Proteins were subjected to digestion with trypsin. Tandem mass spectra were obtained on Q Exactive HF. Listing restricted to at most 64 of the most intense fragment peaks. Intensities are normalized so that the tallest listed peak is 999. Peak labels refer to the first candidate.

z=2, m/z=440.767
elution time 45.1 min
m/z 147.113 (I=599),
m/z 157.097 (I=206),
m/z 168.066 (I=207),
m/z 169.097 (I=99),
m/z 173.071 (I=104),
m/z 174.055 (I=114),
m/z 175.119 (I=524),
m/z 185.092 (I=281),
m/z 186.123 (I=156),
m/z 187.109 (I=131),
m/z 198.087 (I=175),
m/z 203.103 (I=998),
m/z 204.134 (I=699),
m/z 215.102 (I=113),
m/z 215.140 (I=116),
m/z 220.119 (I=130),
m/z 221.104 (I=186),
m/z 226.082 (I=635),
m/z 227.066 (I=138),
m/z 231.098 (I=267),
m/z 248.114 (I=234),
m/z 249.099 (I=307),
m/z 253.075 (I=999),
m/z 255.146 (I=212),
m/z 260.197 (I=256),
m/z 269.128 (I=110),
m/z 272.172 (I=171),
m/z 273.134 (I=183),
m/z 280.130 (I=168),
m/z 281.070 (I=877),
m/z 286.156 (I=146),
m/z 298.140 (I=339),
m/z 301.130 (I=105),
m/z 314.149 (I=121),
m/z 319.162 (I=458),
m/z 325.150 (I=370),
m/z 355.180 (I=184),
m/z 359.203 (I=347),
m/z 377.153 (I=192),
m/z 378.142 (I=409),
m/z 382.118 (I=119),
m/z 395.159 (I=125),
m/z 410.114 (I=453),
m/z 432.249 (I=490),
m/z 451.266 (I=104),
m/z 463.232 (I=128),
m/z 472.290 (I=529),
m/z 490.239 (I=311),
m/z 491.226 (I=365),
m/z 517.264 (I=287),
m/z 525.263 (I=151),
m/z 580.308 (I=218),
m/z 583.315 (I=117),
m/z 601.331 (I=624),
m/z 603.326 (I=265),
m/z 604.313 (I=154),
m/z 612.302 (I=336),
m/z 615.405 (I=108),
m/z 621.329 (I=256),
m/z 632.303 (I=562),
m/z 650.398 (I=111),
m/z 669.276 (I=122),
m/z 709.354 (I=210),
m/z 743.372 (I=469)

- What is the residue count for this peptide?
  Peptide length = 7 residues.

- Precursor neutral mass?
  The value is 879.519 Da, the product of (m/z − 1.00728) and 2.

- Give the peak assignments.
  147.113: y1 +K; 260.197: y2 +L; 615.405: y5 +EII; 621.329: b5; 248.114: b2-H2O; 249.099: b2-NH3; 377.153: b3-H2O; 378.142: b3-NH3; 490.239: b4-H2O; 491.226: b4-NH3; 603.326: b5-H2O; 604.313: b5-NH3; 359.203: b6-NH3++; 432.249: prec-NH3++

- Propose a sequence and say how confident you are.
  * QHEIILK	strong

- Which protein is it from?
  YLP motif-containing protein 1 (YLPM1, P49750), residues 1452 to 1458.

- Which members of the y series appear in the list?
  y1, y2 and y5.

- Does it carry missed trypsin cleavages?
  No missed sites.